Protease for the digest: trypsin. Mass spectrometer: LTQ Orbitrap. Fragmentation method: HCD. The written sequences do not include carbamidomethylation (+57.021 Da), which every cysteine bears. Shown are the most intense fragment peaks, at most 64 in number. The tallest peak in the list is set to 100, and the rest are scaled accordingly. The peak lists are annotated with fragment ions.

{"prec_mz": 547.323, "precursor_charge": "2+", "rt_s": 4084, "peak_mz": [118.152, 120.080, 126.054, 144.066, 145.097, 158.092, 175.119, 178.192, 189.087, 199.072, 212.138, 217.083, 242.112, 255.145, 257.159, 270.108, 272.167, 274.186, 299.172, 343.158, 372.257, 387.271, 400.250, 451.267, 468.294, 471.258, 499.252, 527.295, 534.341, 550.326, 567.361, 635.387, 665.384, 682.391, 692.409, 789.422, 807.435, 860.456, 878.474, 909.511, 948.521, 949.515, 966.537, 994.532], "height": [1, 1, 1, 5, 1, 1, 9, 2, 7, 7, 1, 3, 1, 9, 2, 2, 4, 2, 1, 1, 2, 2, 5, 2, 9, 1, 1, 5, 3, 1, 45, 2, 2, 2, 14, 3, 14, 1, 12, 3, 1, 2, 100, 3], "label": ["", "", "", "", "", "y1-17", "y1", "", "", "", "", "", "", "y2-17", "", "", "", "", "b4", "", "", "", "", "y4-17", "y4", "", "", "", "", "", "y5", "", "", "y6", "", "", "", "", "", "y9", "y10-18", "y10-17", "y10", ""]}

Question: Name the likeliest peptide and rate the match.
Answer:
* (me2)-VGGGIDVPVPR (prob. 90%)